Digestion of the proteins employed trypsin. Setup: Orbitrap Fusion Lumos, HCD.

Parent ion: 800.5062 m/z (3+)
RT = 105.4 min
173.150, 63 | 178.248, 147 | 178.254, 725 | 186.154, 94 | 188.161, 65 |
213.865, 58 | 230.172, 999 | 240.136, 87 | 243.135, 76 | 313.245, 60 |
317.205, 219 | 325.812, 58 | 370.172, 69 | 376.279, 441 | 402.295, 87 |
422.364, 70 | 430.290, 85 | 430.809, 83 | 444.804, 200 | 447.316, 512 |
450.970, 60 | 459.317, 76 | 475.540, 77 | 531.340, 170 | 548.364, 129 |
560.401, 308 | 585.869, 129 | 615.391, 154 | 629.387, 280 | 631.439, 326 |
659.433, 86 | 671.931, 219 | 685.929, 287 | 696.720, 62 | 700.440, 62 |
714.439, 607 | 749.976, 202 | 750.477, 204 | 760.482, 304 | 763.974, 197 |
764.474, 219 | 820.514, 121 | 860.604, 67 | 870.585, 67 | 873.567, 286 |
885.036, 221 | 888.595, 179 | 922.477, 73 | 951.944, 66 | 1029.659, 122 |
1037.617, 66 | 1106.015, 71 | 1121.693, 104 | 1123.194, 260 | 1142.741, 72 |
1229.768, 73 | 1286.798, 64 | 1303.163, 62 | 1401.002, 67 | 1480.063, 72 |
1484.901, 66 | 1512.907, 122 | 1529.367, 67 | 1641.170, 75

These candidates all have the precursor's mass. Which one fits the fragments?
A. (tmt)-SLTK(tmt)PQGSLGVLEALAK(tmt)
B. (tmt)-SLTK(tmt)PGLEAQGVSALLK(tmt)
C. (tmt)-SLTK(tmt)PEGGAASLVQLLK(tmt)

Option A.

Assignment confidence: firm
What each peak is:
| m/z | ion |
|---|---|
| 230.172 | intact tag |
| 714.439 | b10^2+ |
| 447.316 | y2 |
| 376.279 | y1 |
| 631.439 | y4 |
| 560.401 | y3 |
| 760.482 | y5 |
| 685.929 | b9^2+ |
| 873.567 | y6 |
| 629.387 | b8^2+ |
| 885.036 | b13^2+ |
| 764.474 | b11^2+ iso1 |
| 317.205 | b1 |
| 444.804 | b4^2+ |
| 763.974 | b11^2+ |
| 888.595 | b4 |
| 531.340 | b3 |
| 615.391 | y10^2+ |
| 585.869 | b7^2+ |
| 1029.659 | y8 |
| 820.514 | b12^2+ |
| 402.295 | a2 |
| 430.290 | b2 |
| 459.317 | internal-TK(tmt) |
| 243.135 | internal-LE |
| 1229.768 | y10 |
| 1142.741 | y9 |
| 370.172 | internal-PQGS |
| 860.604 | a4 |
| 870.585 | b4-H2O |
| 1286.798 | y11 |